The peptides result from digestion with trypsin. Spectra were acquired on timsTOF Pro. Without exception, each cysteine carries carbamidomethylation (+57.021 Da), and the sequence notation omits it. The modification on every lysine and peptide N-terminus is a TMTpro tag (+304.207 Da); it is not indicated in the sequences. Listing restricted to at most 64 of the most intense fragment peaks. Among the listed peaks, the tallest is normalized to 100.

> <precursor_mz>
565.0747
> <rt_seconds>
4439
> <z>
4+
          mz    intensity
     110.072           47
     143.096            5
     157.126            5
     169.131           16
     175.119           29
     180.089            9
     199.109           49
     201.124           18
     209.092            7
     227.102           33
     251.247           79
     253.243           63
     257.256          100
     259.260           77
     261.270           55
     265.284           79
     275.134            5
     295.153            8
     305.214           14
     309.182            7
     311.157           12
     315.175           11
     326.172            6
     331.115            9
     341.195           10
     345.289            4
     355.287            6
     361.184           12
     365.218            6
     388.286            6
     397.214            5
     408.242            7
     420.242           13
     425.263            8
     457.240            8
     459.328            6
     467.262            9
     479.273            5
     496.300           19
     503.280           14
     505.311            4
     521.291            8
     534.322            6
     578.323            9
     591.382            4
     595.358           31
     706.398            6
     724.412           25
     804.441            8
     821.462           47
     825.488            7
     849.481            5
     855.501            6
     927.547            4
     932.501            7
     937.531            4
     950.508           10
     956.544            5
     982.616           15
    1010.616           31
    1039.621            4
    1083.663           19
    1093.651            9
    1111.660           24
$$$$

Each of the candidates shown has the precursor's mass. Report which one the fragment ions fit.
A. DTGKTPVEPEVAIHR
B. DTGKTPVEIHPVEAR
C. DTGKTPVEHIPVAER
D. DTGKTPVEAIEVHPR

A. For the b and y ions, the match counts are 10 for A, 7 for B, 7 for C and 7 for D.

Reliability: 0.99
Ion assignments: 110.072 (imm(H)) | 175.119 (y1) | 295.153 (y2-NH3) | 305.214 (whole tag) | 326.172 (internal PVE) | 420.242 (b1) | 425.263 (y3) | 479.273 (y4-NH3) | 496.300 (y4) | 503.280 (b2-H2O) | 521.291 (b2) | 591.382 (internal TGK) | 706.398 (y6-H2O) | 724.412 (y6) | 804.441 (y7-NH3) | 821.462 (y7) | 932.501 (y8-H2O) | 950.508 (y8) | 982.616 (a4) | 1010.616 (b4) | 1083.663 (a5) | 1093.651 (b5-H2O) | 1111.660 (b5)